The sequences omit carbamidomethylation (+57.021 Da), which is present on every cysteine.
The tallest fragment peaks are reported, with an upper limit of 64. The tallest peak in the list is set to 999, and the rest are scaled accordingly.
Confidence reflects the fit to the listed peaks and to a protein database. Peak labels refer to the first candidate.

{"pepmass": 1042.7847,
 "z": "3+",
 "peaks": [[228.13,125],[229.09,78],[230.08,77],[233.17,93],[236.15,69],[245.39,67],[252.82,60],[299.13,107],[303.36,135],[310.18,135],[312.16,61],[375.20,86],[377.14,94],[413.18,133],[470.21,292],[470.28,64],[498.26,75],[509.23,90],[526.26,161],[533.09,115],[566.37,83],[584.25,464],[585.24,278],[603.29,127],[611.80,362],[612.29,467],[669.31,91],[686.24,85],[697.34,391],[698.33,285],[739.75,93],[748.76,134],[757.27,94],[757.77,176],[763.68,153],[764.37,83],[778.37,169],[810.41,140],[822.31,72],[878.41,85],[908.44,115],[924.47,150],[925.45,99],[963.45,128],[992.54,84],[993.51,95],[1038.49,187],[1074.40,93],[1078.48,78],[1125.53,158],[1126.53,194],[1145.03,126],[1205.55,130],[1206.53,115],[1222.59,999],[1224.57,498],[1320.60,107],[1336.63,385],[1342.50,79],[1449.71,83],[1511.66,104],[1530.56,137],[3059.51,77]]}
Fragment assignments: no ion series assigned
Shortlist: not identified
Precursor neutral mass: 3125.332 Da

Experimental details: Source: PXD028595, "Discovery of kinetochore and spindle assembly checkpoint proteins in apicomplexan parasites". The sample analysed here came from Plasmodium berghei anka. The study seeks kinetochore and spindle assembly checkpoint proteins in apicomplexan parasites, which lack most canonical kinetochore components. Tagged candidate proteins in Plasmodium berghei were immunoprecipitated and their interacting partners identified by LC-MS/MS, leading to nine new apicomplexan kinetochore proteins. Conditions of this sample: strain: ANKA; extract: immunoprecipitation (on-bead digest). The instrument in this experiment was Q Exactive HF.